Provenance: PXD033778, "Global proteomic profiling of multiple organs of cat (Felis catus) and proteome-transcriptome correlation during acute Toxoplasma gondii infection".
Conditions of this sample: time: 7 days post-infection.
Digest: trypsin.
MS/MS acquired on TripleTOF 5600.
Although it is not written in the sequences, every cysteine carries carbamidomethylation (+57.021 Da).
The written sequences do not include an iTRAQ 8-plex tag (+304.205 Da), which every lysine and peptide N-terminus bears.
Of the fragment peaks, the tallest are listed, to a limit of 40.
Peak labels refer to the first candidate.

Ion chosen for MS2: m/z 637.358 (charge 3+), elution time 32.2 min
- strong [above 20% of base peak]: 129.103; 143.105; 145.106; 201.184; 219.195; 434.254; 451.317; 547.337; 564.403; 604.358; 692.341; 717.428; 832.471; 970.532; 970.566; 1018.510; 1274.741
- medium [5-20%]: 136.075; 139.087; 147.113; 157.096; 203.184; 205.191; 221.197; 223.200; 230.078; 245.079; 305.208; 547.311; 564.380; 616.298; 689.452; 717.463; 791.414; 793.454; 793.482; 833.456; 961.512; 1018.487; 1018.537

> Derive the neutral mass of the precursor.
First m/z − 1.00728, then × 3: 1909.052 Da.

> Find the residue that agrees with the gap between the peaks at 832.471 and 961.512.
The gap equals 129.041 and corresponds to glutamate (E), which has a residue mass of 129.043.

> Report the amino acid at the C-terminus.
Lysine (K)

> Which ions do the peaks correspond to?
451.317 y1+ +K; 564.403 y2+ +L; 434.254 b1+ +E; 547.337 b2+ +L; 604.358 b3+ +G; 832.471 b5+ +LD; 961.512 b6+ +E; 1018.537 b7+ +G; 129.103 GV-CO internal; 157.096 GV internal; 230.078 DN internal; 245.079 DE internal

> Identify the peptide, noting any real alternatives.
{"ELGLDEGVDNLK": 0.99}

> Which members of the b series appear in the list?
b1, b2, b3, b5, b6 and b7.

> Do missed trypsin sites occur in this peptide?
No.

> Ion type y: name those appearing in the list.
y1 and y2.